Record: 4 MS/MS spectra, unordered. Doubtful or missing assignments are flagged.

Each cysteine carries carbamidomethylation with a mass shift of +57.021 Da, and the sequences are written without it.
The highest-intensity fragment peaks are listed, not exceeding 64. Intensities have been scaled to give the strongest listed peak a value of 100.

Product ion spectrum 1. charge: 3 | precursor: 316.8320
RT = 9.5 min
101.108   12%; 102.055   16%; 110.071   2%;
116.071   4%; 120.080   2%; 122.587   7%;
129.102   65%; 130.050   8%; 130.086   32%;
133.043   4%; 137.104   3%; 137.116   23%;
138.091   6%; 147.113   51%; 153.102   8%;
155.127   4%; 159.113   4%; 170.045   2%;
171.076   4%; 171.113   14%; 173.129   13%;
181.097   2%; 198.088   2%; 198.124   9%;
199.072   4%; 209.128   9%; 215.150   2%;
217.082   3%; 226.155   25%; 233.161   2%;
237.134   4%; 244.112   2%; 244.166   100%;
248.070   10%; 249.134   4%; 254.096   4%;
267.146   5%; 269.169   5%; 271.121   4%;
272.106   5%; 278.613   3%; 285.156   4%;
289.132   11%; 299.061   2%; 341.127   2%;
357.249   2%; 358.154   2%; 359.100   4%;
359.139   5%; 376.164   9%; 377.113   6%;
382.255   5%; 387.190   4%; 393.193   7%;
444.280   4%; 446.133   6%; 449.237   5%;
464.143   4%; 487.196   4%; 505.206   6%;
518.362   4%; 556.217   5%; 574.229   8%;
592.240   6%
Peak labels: 147.113 = y1, 244.166 = y2, 122.587 = y2^2, 357.249 = y3, 444.280 = y4, 289.132 = b2, 376.164 = b3, 505.206 = b4, 592.240 = b5, 129.102 = y1-H2O, 130.086 = y1-NH3, 226.155 = y2-H2O, 271.121 = b2-H2O, 272.106 = b2-NH3, 358.154 = b3-H2O, 359.139 = b3-NH3, 487.196 = b4-H2O, 574.229 = b5-H2O, 101.108 = a1, 199.072 = int(SE-H2O), 217.082 = int(SE), 248.070 = int(CS), 359.100 = int(CSE-H2O), 377.113 = int(CSE), 464.143 = int(CSES), 102.055 = immonium E, 133.043 = immonium C(cam)
Best candidate: KCSESIPK
Estimated probability: 0.99
PTMs: only the fixed ones

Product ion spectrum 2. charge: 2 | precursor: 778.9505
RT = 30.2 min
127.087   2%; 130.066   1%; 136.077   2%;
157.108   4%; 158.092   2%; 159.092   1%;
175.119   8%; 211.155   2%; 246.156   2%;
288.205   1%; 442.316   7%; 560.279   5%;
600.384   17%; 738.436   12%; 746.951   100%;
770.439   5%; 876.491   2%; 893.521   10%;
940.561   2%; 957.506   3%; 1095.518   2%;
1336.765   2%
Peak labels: 175.119 = y1, 246.156 = y2, 600.384 = y5, 940.561 = y8, 957.506 = b8, 157.108 = y1-H2O, 158.092 = y1-NH3, 893.521 = b8-CH4SO, 746.951 = precursor-CH4SO^2, 770.439 = precursor-NH3^2
Best candidate: RVTIM[Oxidation]PKDIQLAR
Estimated probability: 0.90
PTMs: oxidation on M5

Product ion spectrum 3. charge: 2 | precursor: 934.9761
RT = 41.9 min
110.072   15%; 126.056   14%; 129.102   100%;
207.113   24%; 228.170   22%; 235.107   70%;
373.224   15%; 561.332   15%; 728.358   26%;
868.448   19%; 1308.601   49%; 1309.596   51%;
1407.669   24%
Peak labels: 373.224 = y3, 868.448 = y7, 1308.601 = y10, 1407.669 = y11, 235.107 = b2, 561.332 = b5, 207.113 = a2, 228.170 = int(VK), 110.072 = immonium H, 1309.596 = y10 iso1
Best candidate: SFVKVYNYNHLMPTR
Estimated probability: 0.90
PTMs: none

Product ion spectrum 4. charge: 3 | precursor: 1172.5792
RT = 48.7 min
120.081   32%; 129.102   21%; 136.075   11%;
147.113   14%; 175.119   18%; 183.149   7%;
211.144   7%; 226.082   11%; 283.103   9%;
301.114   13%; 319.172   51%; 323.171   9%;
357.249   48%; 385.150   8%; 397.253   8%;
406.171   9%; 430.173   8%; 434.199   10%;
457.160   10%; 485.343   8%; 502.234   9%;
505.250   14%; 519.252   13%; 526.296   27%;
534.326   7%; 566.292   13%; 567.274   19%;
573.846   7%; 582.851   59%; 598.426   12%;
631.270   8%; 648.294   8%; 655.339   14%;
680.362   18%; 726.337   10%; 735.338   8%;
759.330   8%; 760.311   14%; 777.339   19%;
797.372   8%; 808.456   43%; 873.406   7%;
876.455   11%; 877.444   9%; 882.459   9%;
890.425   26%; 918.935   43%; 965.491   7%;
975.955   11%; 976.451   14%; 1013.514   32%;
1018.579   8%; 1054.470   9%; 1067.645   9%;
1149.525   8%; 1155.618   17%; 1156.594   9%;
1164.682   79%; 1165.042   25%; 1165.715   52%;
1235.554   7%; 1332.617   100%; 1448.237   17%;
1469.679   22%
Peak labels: 147.113 = y1, 357.249 = y3, 485.343 = y4, 598.426 = y5, 1067.645 = y9, 534.326 = y9^2, 582.851 = y10^2, 301.114 = b3, 129.102 = y1-H2O, 573.846 = y10-H2O^2, 226.082 = b2-H2O, 283.103 = b3-H2O, 430.173 = b4-H2O, 323.171 = int(PPQ), 406.171 = int(NGFS), 567.274 = int(PPKED), 680.362 = int(PPKEDI), 120.081 = immonium F, 136.075 = immonium Y
Best candidate: ENGFSSPPQIKDEPEDDGYFVPPKEDIKPLK
Estimated probability: 0.60

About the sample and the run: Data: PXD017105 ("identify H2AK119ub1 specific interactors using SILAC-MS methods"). The origin of the sample is Homo sapiens. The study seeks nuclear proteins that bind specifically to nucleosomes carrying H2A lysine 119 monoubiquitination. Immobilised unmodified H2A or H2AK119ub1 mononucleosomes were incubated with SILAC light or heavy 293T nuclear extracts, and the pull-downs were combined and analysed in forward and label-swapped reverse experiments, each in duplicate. Experimental condition: strain: HEK293T; material: nuclear extract pull-down; extract: mononucleosome pull-down, in-gel digest; bait: H2AK119ub1 mononucleosome and unmodified H2A mononucleosome mixed. Enzymatic digestion was performed using trypsin. MS/MS on Q Exactive, fragmentation by HCD.